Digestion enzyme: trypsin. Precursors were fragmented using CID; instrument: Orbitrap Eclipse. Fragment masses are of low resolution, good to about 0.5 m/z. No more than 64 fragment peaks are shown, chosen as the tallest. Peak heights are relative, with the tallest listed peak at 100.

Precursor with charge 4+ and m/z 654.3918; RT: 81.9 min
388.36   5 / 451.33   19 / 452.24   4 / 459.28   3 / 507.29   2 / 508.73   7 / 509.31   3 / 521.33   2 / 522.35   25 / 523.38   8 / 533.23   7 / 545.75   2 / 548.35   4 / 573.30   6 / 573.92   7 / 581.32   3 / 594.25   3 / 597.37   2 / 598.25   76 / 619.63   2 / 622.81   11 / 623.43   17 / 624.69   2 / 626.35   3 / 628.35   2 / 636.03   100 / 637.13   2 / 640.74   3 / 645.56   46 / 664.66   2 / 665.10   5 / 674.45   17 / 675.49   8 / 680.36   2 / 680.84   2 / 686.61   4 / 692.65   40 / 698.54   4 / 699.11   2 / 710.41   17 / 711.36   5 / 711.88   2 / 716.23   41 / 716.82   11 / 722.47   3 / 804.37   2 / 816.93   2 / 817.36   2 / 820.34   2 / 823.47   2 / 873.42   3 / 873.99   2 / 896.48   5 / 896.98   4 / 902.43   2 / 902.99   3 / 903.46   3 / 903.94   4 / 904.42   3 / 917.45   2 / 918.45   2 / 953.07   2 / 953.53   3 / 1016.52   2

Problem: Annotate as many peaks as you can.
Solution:
ion	m/z
y(1)	451.33
y(1)+i	452.24
y(2)	522.35
y(2)+i	523.38
b(8)(2+)	573.30
b(9)(2+)	622.81
y(3)	623.43
y(4)	710.41
y(4)+i	711.36
b(11)(2+)	896.48
b(6)	917.45
b(12)(2+)	953.07

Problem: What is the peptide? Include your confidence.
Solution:
#1 (+304.21)-VAVDDIVEVDK(+304.21)ISTAK(+304.21) (99%)